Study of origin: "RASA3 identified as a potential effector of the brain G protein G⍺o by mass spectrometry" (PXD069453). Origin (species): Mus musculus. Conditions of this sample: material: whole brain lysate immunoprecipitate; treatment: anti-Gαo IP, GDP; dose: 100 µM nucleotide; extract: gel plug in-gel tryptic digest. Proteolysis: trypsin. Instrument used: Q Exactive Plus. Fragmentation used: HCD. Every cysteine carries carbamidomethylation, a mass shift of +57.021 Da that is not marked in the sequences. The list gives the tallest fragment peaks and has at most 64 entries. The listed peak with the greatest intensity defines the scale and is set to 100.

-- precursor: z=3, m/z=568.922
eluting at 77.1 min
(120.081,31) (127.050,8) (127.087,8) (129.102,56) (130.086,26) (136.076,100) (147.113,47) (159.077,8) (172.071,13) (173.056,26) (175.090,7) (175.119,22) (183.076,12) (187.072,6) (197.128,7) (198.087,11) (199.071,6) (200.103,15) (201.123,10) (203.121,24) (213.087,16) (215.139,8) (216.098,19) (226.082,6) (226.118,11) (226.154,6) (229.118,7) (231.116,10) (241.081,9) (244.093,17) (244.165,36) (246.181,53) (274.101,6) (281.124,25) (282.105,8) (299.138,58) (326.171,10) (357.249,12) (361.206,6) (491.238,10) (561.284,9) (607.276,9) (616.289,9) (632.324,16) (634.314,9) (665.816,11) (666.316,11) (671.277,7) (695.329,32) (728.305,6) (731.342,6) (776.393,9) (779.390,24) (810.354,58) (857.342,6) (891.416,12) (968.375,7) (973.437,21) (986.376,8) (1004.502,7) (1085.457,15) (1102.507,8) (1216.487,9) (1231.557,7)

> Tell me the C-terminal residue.
K (lysine).

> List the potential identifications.
GN(deam)AMVEEGHFAAEDVK (confidence 0.98)

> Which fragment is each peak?
147.113 y1, 246.181 y2, 361.206 y3, 561.284 y5, 632.324 y6, 779.390 y7, 1102.507 y10, 1231.557 y11, 616.289 y11++, 665.816 y12++, 731.342 y13++, 173.056 b2, 244.093 b3, 129.102 y1-H2O, 130.086 y1-NH3, 607.276 y11-H2O++, 226.082 b3-H2O, 216.098 a3, 120.081 imm. F, 666.316 y12++ M+1

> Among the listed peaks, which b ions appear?
b2 and b3.